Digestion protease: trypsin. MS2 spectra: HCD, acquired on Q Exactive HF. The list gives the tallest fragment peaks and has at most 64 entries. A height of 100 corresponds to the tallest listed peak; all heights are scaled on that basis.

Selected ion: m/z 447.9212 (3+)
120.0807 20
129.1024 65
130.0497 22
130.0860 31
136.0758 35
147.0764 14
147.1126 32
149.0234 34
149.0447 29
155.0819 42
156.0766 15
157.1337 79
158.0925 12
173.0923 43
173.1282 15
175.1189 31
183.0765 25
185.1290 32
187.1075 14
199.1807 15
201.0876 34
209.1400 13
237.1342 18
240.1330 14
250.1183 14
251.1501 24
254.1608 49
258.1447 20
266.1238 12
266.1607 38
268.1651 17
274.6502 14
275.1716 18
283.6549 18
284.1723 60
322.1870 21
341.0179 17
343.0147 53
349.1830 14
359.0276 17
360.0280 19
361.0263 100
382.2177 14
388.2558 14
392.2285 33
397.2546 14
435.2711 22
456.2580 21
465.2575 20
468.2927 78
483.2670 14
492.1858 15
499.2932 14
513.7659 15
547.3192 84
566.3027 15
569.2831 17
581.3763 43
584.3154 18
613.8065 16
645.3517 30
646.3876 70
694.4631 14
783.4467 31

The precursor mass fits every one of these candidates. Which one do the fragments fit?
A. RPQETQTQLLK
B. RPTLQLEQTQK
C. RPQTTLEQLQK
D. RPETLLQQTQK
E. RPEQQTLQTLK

C
Matched b and y ions by option: 3 for A, 4 for B, 8 for C, 3 for D and 2 for E.

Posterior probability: 0.99
Fragment annotation:
- y1 +K, 147.11
- y2 +Q, 275.17
- y3 +L, 388.26
- y5 +EQ, 645.35
- b2 +RP, 254.16
- b3 +Q, 382.22
- b4 +T, 483.27
- b5 +T, 584.32
- y1-H2O, 129.10
- y1-NH3, 130.09
- y2-NH3, 258.14
- y4-NH3, 499.29
- b2-NH3, 237.13
- b4-H2O, 465.26
- b5-H2O, 566.30
- b5-H2O^2, 283.65